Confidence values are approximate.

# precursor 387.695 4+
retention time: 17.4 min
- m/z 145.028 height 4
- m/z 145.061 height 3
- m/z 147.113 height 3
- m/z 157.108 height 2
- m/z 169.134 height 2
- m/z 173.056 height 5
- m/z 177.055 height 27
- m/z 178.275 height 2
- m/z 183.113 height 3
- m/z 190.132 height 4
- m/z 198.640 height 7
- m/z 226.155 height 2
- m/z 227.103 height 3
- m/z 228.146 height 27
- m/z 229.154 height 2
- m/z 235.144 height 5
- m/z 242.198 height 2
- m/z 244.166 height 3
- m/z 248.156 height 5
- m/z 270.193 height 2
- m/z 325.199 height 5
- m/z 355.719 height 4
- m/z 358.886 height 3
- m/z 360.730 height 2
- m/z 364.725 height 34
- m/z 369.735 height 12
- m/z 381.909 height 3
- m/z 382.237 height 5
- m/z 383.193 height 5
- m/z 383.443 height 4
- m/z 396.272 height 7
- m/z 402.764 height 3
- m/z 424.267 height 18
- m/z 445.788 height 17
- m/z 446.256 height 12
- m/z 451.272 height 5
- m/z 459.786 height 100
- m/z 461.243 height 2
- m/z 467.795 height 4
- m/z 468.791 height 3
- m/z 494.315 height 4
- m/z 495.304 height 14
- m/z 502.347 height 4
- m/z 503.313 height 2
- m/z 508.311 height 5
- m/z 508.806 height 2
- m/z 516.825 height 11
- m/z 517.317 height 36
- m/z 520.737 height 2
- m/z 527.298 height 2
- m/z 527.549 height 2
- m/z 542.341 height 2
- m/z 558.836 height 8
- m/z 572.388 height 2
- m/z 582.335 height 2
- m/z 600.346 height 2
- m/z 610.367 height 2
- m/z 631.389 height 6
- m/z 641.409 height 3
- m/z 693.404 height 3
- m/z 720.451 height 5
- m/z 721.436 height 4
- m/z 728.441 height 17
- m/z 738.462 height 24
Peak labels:
ion	m/z
y1 +K	147.113
y8++	520.737
b2 +RI	270.193
a2	242.198
parent-H2O++++	383.193
parent-NH3++++	383.443
Potential peptides: {"RIHTGERPYMC[+57.0215]K": "fairly confident"}
PTMs: carbamidomethylation on C11
Intensity explained: 3%
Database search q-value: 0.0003
Neutral mass: 1546.751 Da
Residues whose order the peaks leave open: R1-I2, H3-T4, G5-C11

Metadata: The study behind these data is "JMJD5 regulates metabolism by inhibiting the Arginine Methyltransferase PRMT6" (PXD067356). Organisms in this study: Homo sapiens and Mus musculus. Experimental condition: genotype: JMJD5 catalytically dead mutant. Proteins were digested with trypsin. Run on Orbitrap Fusion Lumos, fragmented with HCD.